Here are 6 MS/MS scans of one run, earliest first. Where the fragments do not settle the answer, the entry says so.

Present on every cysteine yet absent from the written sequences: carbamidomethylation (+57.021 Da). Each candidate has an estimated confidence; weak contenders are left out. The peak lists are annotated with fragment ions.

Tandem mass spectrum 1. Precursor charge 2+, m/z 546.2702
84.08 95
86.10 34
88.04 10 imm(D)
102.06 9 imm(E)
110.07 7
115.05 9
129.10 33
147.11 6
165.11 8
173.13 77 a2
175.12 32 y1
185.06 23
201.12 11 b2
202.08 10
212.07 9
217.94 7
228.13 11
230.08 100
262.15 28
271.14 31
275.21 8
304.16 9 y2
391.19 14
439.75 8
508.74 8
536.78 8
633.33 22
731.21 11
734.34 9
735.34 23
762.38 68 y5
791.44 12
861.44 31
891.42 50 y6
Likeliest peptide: TVETK[GG]DER (prob. 70%) or anything else (prob. 30%)
Precursor neutral mass: 1090.526 Da

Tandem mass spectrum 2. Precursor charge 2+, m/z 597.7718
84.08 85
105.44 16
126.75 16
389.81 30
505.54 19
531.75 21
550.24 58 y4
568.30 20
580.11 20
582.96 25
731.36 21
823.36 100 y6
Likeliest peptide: EK[GG]CINCTR (prob. 70%) or anything else (prob. 30%)
Precursor neutral mass: 1193.529 Da

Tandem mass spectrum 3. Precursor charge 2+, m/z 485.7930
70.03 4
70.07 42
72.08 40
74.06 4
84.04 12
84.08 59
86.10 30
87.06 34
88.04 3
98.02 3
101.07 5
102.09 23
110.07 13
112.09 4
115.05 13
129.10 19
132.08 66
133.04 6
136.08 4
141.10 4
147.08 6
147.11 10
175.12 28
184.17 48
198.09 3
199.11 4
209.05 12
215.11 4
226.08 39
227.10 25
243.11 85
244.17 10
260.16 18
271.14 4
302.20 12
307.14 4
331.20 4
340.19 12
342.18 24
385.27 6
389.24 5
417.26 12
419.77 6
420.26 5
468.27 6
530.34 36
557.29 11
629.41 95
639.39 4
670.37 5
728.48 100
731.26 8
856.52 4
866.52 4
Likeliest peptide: none found
Precursor neutral mass: 969.571 Da

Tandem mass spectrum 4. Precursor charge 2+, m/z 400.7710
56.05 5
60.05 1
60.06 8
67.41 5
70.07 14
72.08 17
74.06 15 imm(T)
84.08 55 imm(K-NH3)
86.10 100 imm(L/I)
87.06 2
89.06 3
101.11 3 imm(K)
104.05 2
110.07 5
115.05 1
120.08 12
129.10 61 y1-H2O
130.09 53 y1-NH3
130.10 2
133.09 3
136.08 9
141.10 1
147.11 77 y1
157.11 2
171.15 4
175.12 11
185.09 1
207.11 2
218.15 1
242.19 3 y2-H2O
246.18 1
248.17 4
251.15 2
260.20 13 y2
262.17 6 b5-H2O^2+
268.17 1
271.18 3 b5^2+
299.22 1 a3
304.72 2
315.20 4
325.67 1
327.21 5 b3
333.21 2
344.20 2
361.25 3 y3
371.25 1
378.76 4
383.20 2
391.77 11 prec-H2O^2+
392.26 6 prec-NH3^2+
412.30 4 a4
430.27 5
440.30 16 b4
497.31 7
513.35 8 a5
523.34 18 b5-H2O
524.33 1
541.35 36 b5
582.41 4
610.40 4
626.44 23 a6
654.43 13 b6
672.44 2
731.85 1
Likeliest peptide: RGILTLK (prob. 35%) or anything else (prob. 65%)
Precursor neutral mass: 799.527 Da

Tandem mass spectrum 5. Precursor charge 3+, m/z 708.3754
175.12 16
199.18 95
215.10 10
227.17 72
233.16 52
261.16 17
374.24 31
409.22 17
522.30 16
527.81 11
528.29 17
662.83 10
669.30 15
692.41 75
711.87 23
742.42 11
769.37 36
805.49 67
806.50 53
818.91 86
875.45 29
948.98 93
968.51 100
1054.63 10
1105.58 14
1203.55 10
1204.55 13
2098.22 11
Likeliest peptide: unknown
Precursor neutral mass: 2122.104 Da

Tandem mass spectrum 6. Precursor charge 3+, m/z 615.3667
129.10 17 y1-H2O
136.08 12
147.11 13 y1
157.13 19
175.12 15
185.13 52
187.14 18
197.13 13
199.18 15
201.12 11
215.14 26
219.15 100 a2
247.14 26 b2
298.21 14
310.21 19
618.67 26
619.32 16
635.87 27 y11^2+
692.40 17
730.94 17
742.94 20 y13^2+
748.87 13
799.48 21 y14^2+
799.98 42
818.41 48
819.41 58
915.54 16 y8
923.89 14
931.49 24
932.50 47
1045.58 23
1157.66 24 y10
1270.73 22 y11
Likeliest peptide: FVLTILELSVRPSELK (prob. 90%)
Modifications: none; Explained intensity: 34%; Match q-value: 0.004; Organism: Mus musculus; Precursor neutral mass: 1843.078 Da

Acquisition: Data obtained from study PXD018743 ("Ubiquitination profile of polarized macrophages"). The sample derives from Mus musculus. Experimental condition: material: macrophages; treatment: interleukin-4; extract: K-ε-GG ubiquitin remnant peptide enrichment. The digesting enzyme was trypsin. Mass spectrometer Q Exactive, fragmentation HCD.